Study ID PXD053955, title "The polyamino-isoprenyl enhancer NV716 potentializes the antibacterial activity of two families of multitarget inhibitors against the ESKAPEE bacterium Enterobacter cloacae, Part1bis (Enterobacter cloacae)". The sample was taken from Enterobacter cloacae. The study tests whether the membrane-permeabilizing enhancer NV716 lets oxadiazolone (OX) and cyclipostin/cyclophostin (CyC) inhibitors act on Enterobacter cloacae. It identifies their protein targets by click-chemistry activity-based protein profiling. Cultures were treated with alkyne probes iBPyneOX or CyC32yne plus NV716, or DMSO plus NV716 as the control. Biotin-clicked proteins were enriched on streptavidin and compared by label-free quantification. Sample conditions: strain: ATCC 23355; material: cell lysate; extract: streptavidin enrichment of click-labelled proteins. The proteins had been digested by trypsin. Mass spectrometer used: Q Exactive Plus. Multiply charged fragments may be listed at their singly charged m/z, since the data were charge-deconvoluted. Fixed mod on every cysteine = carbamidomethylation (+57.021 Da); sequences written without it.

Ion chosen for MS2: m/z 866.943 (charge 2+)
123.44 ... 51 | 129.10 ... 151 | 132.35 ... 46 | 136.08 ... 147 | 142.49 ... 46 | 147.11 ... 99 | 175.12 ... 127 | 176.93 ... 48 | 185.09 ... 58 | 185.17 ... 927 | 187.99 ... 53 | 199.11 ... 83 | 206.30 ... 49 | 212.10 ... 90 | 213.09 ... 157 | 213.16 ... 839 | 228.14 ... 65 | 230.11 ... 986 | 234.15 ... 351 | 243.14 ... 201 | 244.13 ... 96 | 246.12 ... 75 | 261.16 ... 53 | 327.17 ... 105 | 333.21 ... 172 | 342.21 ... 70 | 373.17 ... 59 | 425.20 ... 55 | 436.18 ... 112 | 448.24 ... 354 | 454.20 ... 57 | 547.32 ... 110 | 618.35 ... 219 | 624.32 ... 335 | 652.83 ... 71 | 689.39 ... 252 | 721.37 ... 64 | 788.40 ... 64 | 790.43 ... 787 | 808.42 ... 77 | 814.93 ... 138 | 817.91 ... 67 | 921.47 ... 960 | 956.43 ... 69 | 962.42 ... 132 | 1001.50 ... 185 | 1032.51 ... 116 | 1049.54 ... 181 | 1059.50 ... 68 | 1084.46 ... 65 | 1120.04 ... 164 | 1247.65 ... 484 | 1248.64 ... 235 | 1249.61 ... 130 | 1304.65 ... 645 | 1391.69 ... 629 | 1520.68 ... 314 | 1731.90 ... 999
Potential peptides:
1. VLESGPTQMTAAVDVSK (prob. 0.99)
Modified residues: none
Elemental formula: C73H125N19O27S
Intensity explained: 70%
Order taken from the database: V1-L2, P6-T7
Identified fragments: {"y1": 147.11, "y2": 234.15, "y3": 333.21, "y4": 448.24, "y5": 547.32, "y6": 618.35, "y7": 689.39, "y8": 790.43, "y9": 921.47, "y10": 1049.54, "y12": 1247.65, "y12^2+": 624.32, "y13": 1304.65, "y13^2+": 652.83, "y14": 1391.69, "b2": 213.16, "b3": 342.21, "y1-H2O": 129.10, "y10-NH3": 1032.51, "y16-H2O^2+": 808.42, "a2": 185.17, "int. PT": 199.11, "int. TQ-H2O": 212.10, "int. TQ": 230.11, "int. LE": 243.14, "int. TAA": 244.13, "int. PTQ": 327.17}